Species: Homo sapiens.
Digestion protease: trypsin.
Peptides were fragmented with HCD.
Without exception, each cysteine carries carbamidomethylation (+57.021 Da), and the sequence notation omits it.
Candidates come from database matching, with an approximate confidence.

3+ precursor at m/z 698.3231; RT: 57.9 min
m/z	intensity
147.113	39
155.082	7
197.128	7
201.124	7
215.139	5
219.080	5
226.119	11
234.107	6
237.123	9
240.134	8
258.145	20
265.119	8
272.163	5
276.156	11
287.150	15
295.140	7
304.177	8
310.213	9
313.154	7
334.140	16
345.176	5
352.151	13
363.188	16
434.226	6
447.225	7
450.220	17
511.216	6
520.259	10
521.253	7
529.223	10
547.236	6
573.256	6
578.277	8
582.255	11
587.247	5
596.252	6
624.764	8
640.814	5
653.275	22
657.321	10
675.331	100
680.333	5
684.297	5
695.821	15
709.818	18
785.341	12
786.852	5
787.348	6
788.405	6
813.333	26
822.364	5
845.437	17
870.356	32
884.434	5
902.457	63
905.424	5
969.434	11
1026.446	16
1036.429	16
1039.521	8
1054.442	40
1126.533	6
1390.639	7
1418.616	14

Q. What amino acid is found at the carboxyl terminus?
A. K = lysine.

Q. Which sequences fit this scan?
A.
* FRYGCEGPSHGGLPGASSEK, probability 99%

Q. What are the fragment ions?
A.
- y7, 675.331
- y10, 902.457
- b9, 1054.442
- y1, 147.113
- b7, 870.356
- b6, 813.333
- b12²⁺, 653.275
- y2-H2O, 258.145
- b13²⁺, 709.818
- y4, 450.220
- y9, 845.437
- b9-H2O, 1036.429
- b5-NH3²⁺, 334.140
- a9, 1026.446
- y3, 363.188
- b2-NH3, 287.150
- b13, 1418.616
- a6, 785.341
- y2, 276.156
- internal PGA, 226.119
- y7-H2O, 657.321
- internal PGASSE, 529.223
- y11²⁺, 520.259
- b11²⁺, 624.764
- y11, 1039.521
- b2, 304.177
- y6, 578.277
- internal GP, 155.082
- y5, 521.253
- a13, 1390.639
- b10²⁺, 596.252
- b15²⁺+i, 787.348
- y3-H2O, 345.176
- b10-H2O²⁺, 587.247
- b16²⁺, 822.364
- y14²⁺, 640.814
- b5, 684.297
- b15²⁺, 786.852